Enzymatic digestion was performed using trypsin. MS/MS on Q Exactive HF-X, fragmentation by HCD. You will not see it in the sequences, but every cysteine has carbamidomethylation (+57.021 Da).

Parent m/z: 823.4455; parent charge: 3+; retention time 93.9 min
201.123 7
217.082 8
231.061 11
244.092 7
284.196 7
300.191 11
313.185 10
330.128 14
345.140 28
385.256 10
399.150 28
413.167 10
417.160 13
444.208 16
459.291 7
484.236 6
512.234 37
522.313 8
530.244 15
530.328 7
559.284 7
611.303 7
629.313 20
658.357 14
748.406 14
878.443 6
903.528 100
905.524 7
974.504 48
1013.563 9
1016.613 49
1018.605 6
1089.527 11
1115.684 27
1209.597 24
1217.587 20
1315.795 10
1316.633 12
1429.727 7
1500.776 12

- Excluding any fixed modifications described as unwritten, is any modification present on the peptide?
  None to report.

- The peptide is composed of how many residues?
  The peptide is 22 residues long.

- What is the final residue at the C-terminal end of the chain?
  R (arginine).

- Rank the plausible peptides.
  TDQVIQALVALVQDPEPEHPLR
Match confidence: secure, 99%

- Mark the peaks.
  b2 217.082, int(ALV) 284.196, int(IQA) 313.185, b3 345.140, y3 385.256, b4 444.208, y4 522.313, y6 748.406, y8 974.504, y9 1089.527, y10 1217.587, y12 1429.727, y13 1500.776

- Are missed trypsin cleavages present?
  Missed sites: 0.